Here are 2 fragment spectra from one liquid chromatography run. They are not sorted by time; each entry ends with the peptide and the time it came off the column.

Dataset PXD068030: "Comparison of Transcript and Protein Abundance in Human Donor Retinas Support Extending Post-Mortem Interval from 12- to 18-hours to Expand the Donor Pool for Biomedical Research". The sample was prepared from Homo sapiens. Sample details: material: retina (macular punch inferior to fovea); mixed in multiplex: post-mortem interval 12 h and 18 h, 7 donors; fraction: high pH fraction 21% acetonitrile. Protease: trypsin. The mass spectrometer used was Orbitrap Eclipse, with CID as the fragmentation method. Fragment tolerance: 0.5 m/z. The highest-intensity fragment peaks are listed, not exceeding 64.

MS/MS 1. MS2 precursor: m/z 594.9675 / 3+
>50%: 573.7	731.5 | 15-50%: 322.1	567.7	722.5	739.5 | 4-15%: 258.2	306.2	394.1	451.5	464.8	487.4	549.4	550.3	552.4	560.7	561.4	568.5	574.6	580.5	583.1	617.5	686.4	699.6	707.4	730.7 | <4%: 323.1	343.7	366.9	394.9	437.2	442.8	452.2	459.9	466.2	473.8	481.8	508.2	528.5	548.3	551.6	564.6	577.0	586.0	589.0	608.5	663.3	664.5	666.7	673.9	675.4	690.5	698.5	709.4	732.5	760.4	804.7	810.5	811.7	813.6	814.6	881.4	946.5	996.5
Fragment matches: 322.1: y2 +M[Oxidation]R, 437.2: y3 +D, 663.3: y5 +II, 810.5: y6 +M[Oxidation], 881.4: y7 +A, 996.5: y8 +D, 686.4: b3 +[TMTpro]-IMH, 451.5: b5(2+) +TD, 487.4: b6(2+) +A, 560.7: b7(2+) +M[Oxidation], 617.5: b8(2+) +I, 673.9: b9(2+) +I, 731.5: b10(2+) +D, 722.5: b10-18(2+), 664.5: y5 iso1
Possible sequences:
- [TMTpro]-IMHTDAM[Oxidation]IIDM[Oxidation]R, probability 0.99
tR = 46.9 min

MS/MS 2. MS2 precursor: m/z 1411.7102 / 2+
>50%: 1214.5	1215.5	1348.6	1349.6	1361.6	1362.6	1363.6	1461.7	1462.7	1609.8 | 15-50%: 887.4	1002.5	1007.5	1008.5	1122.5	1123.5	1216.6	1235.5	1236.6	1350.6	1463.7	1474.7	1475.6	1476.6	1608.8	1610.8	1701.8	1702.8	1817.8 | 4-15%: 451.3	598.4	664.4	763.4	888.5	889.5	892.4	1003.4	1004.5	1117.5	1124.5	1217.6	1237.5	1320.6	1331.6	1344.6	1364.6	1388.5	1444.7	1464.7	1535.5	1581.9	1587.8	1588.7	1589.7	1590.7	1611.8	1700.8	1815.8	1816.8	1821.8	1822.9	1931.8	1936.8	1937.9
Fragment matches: 451.3: y1 +K[TMTpro], 598.4: y2 +F, 887.4: y4 +C[Carbamidomethyl]E, 1002.5: y5 +D, 1117.5: y6 +D, 1214.5: y7 +P, 1361.6: y8 +F, 1474.7: y9 +I, 1587.8: y10 +I, 1700.8: y11 +L, 1815.8: y12 +D, 664.4: b4, 763.4: b5 +V, 892.4: b6 +E, 1007.5: b7 +D, 1122.5: b8 +D, 1235.5: b9 +L, 1348.6: b10 +I, 1461.7: b11 +I, 1608.8: b12 +F, 1344.6: y8-17, 1331.6: b10-17, 1444.7: b11-17, 1320.6: a10, 1008.5: b7 iso1, 1236.6: b9 iso1
Possible sequences:
- [TMTpro]-TSGNVEDDLIIFPDDC[Carbamidomethyl]EFK[TMTpro], probability 0.99
tR = 88.2 min